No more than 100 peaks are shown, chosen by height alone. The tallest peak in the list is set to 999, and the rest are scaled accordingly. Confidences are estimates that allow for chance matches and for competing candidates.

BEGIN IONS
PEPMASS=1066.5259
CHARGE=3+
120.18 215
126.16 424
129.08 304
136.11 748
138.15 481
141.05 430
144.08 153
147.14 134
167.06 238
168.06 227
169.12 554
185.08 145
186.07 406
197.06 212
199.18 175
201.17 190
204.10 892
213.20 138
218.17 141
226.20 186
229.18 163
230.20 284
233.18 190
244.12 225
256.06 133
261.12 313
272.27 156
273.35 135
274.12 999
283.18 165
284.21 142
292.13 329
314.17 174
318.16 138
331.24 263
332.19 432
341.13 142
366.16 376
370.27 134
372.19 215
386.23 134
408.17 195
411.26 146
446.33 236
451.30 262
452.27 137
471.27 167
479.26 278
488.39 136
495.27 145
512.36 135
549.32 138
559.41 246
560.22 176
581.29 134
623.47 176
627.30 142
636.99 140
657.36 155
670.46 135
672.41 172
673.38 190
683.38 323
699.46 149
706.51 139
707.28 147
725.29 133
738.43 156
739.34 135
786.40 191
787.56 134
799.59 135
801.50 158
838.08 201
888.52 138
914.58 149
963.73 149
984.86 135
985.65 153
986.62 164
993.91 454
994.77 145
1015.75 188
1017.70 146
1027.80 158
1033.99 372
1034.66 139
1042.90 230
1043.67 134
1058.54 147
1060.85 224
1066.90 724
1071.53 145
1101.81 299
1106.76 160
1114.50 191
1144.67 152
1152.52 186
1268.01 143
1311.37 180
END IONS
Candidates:
  APYFSGSSTFS(+79.97)PTILSSDKETIEIIDLAK (50%)
  APYFSGSSTFSPTILS(+79.97)SDKETIEIIDLAK (10%)
  APYFSGSSTFSPTILSS(+79.97)DKETIEIIDLAK (10%)
  APYFSGSST(+79.97)FSPTILSSDKETIEIIDLAK (10%)
Observed mass: 3196.556 Da
Labelled peaks (first sequence):
147.14,y1
218.17,y2
331.24,y3
446.33,y4
559.41,y5
672.41,y6
801.50,y7
914.58,y8
1015.75,y9
1144.67,y10
838.08,y15²⁺
993.91,y18²⁺
169.12,b2
332.19,b3
479.26,b4
963.73,b18²⁺
129.08,y1-H2O
201.17,y2-NH3
1101.81,y20-H3PO4²⁺
1114.50,b11-H3PO4
141.05,a2
451.30,a4
314.17,b3-H2O or y3-NH3
1311.37,y25-H3PO4²⁺ or b24-H2O²⁺
1033.99,parent-H3PO4³⁺
1060.85,parent-H2O³⁺
120.18,immonium F
136.11,immonium Y

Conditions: Source species: Homo sapiens. Sample conditions: material: fresh frozen brain tissue; clinical group: normal brain. MS used: Orbitrap Fusion Lumos. MS2 resolution: low (0.5 m/z tolerance).